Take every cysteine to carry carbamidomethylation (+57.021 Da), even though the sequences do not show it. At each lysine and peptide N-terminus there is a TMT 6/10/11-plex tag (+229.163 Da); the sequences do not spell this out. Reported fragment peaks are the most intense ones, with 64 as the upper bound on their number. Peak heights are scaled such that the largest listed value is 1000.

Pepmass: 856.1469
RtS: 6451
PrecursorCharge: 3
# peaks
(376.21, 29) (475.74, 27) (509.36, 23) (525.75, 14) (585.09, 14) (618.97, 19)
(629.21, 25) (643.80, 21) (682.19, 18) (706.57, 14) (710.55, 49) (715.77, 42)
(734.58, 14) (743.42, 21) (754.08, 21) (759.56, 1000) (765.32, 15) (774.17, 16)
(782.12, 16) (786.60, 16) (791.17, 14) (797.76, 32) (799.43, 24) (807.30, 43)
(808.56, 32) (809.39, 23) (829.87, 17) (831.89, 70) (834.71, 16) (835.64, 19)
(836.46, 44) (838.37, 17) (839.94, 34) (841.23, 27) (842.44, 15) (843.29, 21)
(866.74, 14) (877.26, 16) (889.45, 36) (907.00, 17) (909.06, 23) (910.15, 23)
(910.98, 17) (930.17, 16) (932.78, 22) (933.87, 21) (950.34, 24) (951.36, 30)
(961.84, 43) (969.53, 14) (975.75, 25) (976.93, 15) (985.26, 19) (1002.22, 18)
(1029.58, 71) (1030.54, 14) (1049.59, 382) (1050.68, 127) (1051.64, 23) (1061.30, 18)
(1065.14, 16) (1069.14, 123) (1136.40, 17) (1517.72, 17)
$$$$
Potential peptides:
1. GSPLLGPVVPGPSPIPS[+79.9663]VTEK [0.55]
2. GSPLLGPVVPGPSPIPSVT[+79.9663]EK [0.25]
3. GSPLLGPVVPGPS[+79.9663]PIPSVTEK [0.20]
Protein: Centromere protein F (CENPF, P49454); Protein positions: 2899-2919; Species: Homo sapiens; Precursor neutral mass: 2565.419 Da
Ion assignments for the leading candidate: y1 +K = 376.21; y12²⁺ = 759.56; b8 = 950.34; b9 +V = 1049.59; b15²⁺ = 799.43; y6-H2O = 951.36; y12-H3PO4²⁺ = 710.55; b9 M+1 = 1050.68

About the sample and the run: Source species: Homo sapiens. Experimental condition: strain: HEK293T; material: cells; extract: phosphopeptide enrichment (Fe-NTA); fraction: 1. Digestion was done with trypsin. Fragmentation was carried out by CID, with Orbitrap Fusion Lumos as the instrument. Fragment tolerance: 0.5 m/z.